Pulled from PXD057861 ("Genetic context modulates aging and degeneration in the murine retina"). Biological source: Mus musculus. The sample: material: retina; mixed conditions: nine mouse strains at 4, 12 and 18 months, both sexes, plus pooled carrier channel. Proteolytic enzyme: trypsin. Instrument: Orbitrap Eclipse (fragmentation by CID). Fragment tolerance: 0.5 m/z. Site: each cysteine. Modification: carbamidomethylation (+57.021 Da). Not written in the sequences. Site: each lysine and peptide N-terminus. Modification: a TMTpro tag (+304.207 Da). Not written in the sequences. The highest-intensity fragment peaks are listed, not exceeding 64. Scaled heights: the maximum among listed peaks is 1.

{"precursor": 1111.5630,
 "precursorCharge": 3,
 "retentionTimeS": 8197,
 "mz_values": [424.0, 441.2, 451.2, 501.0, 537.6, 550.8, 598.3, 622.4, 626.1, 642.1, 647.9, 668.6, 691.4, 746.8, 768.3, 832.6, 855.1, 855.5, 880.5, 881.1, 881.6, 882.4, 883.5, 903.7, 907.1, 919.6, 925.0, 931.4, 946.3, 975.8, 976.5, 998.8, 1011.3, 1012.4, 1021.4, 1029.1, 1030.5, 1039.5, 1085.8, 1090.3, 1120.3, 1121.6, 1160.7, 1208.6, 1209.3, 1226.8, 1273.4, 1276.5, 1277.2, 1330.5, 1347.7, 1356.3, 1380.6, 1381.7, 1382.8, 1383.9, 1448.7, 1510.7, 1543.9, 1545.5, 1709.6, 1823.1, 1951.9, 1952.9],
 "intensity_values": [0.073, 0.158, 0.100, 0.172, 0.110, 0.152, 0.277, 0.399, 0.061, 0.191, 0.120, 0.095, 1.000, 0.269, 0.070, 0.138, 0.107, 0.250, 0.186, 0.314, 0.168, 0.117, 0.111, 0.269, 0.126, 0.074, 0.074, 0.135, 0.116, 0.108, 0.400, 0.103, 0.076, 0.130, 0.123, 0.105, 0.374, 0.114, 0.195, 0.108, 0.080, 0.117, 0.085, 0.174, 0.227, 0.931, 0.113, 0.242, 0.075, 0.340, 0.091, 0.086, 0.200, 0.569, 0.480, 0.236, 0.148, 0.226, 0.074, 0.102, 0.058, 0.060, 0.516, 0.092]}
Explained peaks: 451.2 is y1 +K, 598.3 is y2 +F, 441.2 is y4++ +PW, 1012.4 is y5 +M, 1381.7 is y9, 1510.7 is y10 +E, 1029.1 is y15++, 1085.8 is y16++ +N, 1356.3 is y21++, 622.4 is b3 +AFV, 919.6 is b6 +PIS, 1448.7 is b11, 1709.6 is b13 +NM[Oxidation], 855.5 is b13++, 1951.9 is b15 +LE, 1226.8 is b20++, 691.4 is y9++ or a4, 976.5 is b7 or b15++, 1382.8 is y9 M+1, 1952.9 is b15 M+1
First choice: AFVPISGWNGDNM[Oxidation]LEPSANMPWFK
How sure: secure, 98%
Matched intensity: 49%
From protein: Elongation factor 1-alpha 1 (Eef1a1, P10126)
Residues: 189-212
Species: Mus musculus
Observed mass: 3331.667 Da
Termini: one end was not made by the enzyme